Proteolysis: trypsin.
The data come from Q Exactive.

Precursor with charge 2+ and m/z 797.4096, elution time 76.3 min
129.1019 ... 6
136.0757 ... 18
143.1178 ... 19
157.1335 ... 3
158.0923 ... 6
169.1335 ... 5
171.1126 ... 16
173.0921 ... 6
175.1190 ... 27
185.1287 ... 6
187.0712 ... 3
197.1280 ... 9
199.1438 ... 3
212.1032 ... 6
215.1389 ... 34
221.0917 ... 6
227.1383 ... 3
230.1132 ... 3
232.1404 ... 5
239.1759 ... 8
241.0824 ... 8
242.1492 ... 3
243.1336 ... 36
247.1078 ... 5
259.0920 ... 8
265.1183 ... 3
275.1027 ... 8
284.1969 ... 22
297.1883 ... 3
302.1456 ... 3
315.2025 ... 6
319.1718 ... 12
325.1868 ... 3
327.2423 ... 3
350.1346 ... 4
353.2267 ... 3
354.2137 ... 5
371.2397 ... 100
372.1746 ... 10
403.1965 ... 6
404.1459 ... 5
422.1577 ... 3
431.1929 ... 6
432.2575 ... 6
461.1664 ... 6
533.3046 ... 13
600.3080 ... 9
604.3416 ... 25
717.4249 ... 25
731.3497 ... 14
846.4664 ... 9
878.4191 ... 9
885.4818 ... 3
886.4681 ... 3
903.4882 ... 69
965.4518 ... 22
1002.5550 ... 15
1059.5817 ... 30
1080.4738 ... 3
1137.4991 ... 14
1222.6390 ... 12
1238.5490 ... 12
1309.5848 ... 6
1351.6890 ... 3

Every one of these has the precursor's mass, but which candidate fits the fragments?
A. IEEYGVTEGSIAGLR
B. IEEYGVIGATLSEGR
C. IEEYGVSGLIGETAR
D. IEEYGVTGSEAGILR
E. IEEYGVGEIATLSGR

Best fit: E

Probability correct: 0.99
Fragment matches: 136.0757 immonium Y; 157.1335 internal IA-CO; 158.0923 y_1-NH3; 173.0921 internal AT; 175.1190 y_1; 185.1287 internal IA; 187.0712 internal GE; 215.1389 a_2; 221.0917 internal YG; 232.1404 y_2; 241.0824 internal EE-H2O; 243.1336 b_2; 259.0920 internal EE; 302.1456 y_3-NH3; 319.1718 y_3; 350.1346 internal EYG; 372.1746 b_3; 404.1459 internal EEY-H2O; 422.1577 internal EEY; 432.2575 y_4; 533.3046 y_5; 604.3416 y_6; 717.4249 y_7; 846.4664 y_8; 885.4818 y_9-H2O; 886.4681 y_9-NH3; 903.4882 y_9; 1002.5550 y_10; 1059.5817 y_11; 1222.6390 y_12; 1351.6890 y_13
Probable co-eluting peptide: GLIATGDSFMNDPVR/2 at m/z 796.89, with 171.1126 b_2; 284.1969 b_3; 371.2397 y_3; 600.3080 y_5; 731.3497 y_6; 878.4191 y_7; 965.4518 y_8; 1080.4738 y_9; 1137.4991 y_10; 1238.5490 y_11; 1309.5848 y_12